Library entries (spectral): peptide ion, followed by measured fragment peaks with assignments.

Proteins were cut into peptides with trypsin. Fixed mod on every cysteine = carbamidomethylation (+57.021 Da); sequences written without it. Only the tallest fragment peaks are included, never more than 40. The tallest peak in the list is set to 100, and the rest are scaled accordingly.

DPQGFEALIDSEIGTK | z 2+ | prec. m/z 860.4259
-----
[120.081,30] imm. F
[129.102,8] y1-H2O
[147.113,22] y1
[185.092,53] a2
[195.077,16] b2-H2O
[213.086,30] b2
[226.119,56] internal-PQ
[230.113,8]
[248.162,7] y2
[277.117,14] internal-FE
[283.141,18] internal-PQG
[305.182,58] y3
[306.107,15]
[323.135,36] b3-H2O
[341.146,41] b3
[380.156,17] b4-H2O
[381.140,8] b4-NH3
[398.166,65] b4
[402.215,7]
[418.265,49] y4
[516.210,16]
[517.242,26] a5
[545.234,37] b5
[547.310,8] y5
[558.275,6]
[629.304,14]
[630.290,6] internal-PQGFEA
[634.339,56] y6
[674.276,34] b6
[745.318,30] b7
[749.369,66] y7
[758.355,6]
[858.399,23] b8
[862.450,69] y8
[975.533,60] y9
[1046.572,76] y10
[1175.613,84] y11
[1322.683,30] y12
[1362.680,7] y13-NH3
[1379.710,100] y13
-----
Assignment confidence: firm

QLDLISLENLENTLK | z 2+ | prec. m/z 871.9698
-----
[86.099,34] imm. L/I
[87.052,21]
[89.063,22]
[133.086,40]
[183.113,24]
[197.124,19]
[214.152,28] a2
[225.128,21] b2-NH3
[282.168,18]
[311.170,23]
[326.172,31]
[339.163,37] b3-H2O
[340.148,35] b3-NH3
[357.160,34]
[357.178,38] b3
[425.240,37]
[444.205,18] internal-SLEN
[452.244,18] b4-H2O
[453.233,28] b4-NH3
[470.241,18]
[471.268,18]
[475.291,22] y4
[539.265,18]
[540.271,25]
[557.294,21]
[604.314,53] y5
[717.408,19] y6
[805.394,21]
[822.446,25]
[831.443,22] y7
[901.425,24]
[960.489,52] y8
[1006.547,19]
[1074.571,23]
[1143.550,29]
[1160.563,65]
[1160.624,100] y10
[1161.601,28]
[1273.681,40] y11
[1724.952,40]
-----
Assignment confidence: firm

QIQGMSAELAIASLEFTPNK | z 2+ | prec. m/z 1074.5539
-----
[196.145,14]
[197.129,34]
[202.118,12]
[212.102,14] internal-PN
[214.155,60] a2
[230.113,12]
[242.150,28] b2
[345.139,15]
[352.197,31] b3-H2O
[353.181,50] b3-NH3
[358.208,100] y3
[370.206,16] b3
[409.217,9] b4-H2O
[410.203,96] b4-NH3
[416.176,28]
[459.257,30] y4
[465.249,10]
[541.248,12] b5-NH3
[606.325,27] y5
[628.279,15] b6-NH3
[657.357,11]
[735.374,16] y6
[827.365,14] b8-H2O
[848.448,15] y7
[935.485,36] y8
[1006.512,47] y9
[1007.532,36]
[1029.515,9] b10
[1119.606,31] y10
[1190.642,43] y11
[1303.719,30] y12
[1432.756,14] y13
[1433.777,13]
[1590.830,35] y15
[1644.858,11]
[1645.853,12]
[1705.824,10]
[1778.934,13] y17
[1779.903,27]
[1781.877,12]
-----
Assignment confidence: firm